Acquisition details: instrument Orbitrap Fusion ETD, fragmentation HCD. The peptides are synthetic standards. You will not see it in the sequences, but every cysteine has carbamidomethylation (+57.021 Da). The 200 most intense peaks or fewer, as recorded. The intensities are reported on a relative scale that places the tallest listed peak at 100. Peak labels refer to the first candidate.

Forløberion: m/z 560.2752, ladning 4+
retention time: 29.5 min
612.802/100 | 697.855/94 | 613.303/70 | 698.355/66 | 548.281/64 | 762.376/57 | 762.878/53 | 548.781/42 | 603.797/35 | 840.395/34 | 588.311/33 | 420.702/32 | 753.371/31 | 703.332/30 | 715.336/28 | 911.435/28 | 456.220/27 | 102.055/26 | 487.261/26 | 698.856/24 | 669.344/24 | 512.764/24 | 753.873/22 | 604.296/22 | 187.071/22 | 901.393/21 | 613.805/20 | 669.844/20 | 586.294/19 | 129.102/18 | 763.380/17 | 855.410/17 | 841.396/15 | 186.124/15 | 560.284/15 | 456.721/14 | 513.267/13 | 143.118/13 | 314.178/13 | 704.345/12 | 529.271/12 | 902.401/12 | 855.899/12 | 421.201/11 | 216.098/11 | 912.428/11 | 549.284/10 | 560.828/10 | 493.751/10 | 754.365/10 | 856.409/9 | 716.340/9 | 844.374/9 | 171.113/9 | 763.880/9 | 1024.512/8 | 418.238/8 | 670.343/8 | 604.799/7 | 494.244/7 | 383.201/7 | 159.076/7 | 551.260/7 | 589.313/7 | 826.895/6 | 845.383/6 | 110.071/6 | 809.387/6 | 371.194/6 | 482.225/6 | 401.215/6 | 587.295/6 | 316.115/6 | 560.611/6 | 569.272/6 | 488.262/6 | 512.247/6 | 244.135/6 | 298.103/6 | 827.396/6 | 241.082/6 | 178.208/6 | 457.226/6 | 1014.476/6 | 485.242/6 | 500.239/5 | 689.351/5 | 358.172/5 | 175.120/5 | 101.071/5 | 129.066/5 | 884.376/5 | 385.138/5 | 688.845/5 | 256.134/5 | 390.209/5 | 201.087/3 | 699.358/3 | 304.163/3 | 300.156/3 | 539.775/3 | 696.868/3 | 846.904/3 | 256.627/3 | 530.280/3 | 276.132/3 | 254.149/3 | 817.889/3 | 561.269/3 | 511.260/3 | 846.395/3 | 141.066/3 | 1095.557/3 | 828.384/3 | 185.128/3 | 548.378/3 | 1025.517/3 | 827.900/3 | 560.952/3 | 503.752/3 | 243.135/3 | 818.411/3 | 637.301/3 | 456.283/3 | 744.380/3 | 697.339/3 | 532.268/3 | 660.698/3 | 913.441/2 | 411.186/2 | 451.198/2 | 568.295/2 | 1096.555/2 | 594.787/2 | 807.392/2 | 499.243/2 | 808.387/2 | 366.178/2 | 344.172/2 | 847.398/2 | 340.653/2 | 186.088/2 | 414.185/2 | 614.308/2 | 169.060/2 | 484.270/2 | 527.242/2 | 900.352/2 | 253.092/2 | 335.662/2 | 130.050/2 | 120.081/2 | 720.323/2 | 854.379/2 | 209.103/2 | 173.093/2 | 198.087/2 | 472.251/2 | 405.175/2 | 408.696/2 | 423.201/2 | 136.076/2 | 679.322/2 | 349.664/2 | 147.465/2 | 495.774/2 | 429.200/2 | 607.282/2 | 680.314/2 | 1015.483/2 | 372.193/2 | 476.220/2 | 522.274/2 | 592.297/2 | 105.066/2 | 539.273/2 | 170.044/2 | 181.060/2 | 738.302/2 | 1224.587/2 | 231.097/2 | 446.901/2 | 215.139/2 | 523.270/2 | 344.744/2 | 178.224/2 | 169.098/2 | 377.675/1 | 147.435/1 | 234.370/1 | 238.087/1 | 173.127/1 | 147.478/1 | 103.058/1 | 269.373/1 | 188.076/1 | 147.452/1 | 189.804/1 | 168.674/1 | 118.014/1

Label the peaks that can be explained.
ion	m/z
Q immonium	101.071
E immonium	102.055
E immonium M+1	103.058
H immonium	110.071
internal GA	129.066
internal AS-H2O	141.066
internal GL-CO	143.118
internal AS	159.076
internal GE-H2O	169.060
b2-NH3	169.098
internal GL	171.113
internal EA-CO	173.093
y1	175.120
internal AL	185.128
internal QG	186.088
b2	186.124
internal GE	187.071
internal GE M+1	188.076
internal SQ-H2O	198.087
internal EA	201.087
internal AH	209.103
internal LE-CO	215.139
internal SQ	216.098
internal LE	243.135
y4(2+)	244.135
internal HD	253.092
b6-H2O(2+)	256.134
b6-NH3(2+)	256.627
internal GEE-H2O	298.103
internal EGL	300.156
b4	314.178
internal GEE	316.115
b8-NH3(2+)	349.664
b8(2+)	358.172
internal GLEA	371.194
y3-H2O	372.193
b5-H2O	383.201
y3	390.209
b5	401.215
b9-NH3(2+)	414.185
y7(2+)	420.702
y7(2+) M+1	421.201
internal EEGL	429.200
b10(2+)	451.198
y8(2+)	456.220
y8(2+) M+1	456.721
y8(2+) M+2	457.226
y4	487.261
y4 M+1	488.262
y9-H2O(2+)	503.752
b6-H2O	511.260
b6-NH3	512.247
y9(2+)	512.764
y9(2+) M+1	513.267
b6	529.271
b6 M+1	530.280
y10-H2O(2+)	539.273
y10(2+)	548.281
y10(2+) M+1	548.781
y10(2+) M+2	549.284
b7-NH3	569.272
b7	586.294
b7 M+1	587.295
y5	588.311
y5 M+1	589.313
y11-H2O(2+)	603.797
y11-H2O(2+) M+1	604.296
y11-H2O(2+) M+2	604.799
y11(2+)	612.802
y11(2+) M+1	613.303
y11(2+) M+2	613.805
y11(2+) M+3	614.308
y12(2+)	669.344
y12(2+) M+1	669.844
y12(2+) M+2	670.343
y13-H2O(2+)	688.845
y13-H2O(2+) M+1	689.351
y13(2+)	697.855
y13(2+) M+1	698.355
y13(2+) M+2	698.856
y13(2+) M+3	699.358
y6	703.332
y6 M+1	704.345
b8	715.336
b8 M+1	716.340
y14-H2O(2+)	753.371
y14-H2O(2+) M+1	753.873
y14-H2O(2+) M+2	754.365
y14(2+)	762.376
y14(2+) M+1	762.878
y14(2+) M+2	763.380
y14(2+) M+3	763.880
y15-H2O(2+)	817.889
y15(2+)	826.895
y15(2+) M+1	827.396
y15(2+) M+2	827.900
y7	840.395
y7 M+1	841.396
b9	844.374
b9 M+1	845.383
b9 M+2	846.395
b9 M+3	847.398
y16(2+)	855.410
y16(2+) M+1	855.899
y16(2+) M+2	856.409
b10-NH3	884.376
b10	901.393
b10 M+1	902.401
y8	911.435
y8 M+1	912.428
y8 M+2	913.441
b11	1014.476
b11 M+1	1015.483
y9	1024.512
y9 M+1	1025.517
y10	1095.557
y10 M+1	1096.555
y11	1224.587

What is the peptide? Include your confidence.
GKGASQGEEGLEALAHDTPSQR
Confidence in the match: near certain

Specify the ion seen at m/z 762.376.
m/z 762.376 corresponds to y14(2+), i.e. the last 14 residues (EGLEALAHDTPSQR), charge 2+.

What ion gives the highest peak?
m/z 612.802 is assigned as y11(2+), that is, the last 11 residues (EALAHDTPSQR), charge 2+.